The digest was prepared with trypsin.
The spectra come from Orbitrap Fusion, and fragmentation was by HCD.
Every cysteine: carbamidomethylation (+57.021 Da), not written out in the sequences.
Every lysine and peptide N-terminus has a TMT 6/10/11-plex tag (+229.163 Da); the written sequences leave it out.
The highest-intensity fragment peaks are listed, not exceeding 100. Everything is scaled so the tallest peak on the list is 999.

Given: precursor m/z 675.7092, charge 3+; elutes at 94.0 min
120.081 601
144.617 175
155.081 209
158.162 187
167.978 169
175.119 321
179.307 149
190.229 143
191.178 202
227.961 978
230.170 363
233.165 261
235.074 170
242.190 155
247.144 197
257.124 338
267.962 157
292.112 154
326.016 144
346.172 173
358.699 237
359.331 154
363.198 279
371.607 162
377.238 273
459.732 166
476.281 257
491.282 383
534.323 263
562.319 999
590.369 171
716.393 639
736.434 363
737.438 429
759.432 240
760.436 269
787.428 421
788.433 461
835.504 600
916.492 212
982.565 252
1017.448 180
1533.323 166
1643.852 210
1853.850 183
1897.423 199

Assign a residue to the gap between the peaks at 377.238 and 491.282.
The gap amounts to 114.044; the matching residue is asparagine (N) at residue mass 114.043.

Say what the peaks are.
175.119: y1 +R; 363.198: y3 +ST; 476.281: y4 +L; 736.434: y6 +FL; 835.504: y7 +V; 982.565: y8 +F; 377.238: b1 +F; 491.282: b2 +N; 562.319: b3 +A; 716.393: b5 +PG; 787.428: b6 +A; 346.172: y3-NH3; 534.323: a3; 759.432: a6; 155.081: internal PG; 247.144: internal FV; 257.124: internal QQ; 120.081: imm. F; 230.170: whole tag

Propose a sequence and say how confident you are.
FNAPGAQQFVFLLSTR (0.99)

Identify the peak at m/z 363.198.
m/z 363.198 represents y3, namely the last 3 residues (STR), charge 1+.

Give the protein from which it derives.
Chromodomain-helicase-DNA-binding protein Mi-2 homolog (Mi-2, O97159), residues 1114 to 1129; it is shared, with other genes numbering 1.